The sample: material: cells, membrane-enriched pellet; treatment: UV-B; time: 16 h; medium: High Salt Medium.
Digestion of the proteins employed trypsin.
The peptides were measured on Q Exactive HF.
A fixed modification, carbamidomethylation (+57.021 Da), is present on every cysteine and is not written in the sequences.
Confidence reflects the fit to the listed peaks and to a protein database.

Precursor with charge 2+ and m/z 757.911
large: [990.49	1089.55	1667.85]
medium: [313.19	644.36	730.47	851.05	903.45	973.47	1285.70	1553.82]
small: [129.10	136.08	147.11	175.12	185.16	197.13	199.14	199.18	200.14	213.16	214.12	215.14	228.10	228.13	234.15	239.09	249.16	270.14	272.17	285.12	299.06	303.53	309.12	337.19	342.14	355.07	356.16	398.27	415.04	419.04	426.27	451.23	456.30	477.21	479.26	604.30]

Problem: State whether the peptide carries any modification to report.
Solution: Negative.

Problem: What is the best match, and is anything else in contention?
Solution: VVNIVSGELNNAASK - 0.99

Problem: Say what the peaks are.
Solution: 129.10 is y1-H2O, 147.11 is y1, 185.16 is int IV-CO, 199.14 is b2, 200.14 is int NI-CO, 213.16 is int IV, 214.12 is int VN, 228.13 is int NI, 234.15 is y2, 313.19 is b3, 426.27 is b4, 604.30 is y6, 903.45 is y9, 973.47 is y10-NH3, 990.49 is y10, 1089.55 is y11

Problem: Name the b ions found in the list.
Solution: b2, b3 and b4.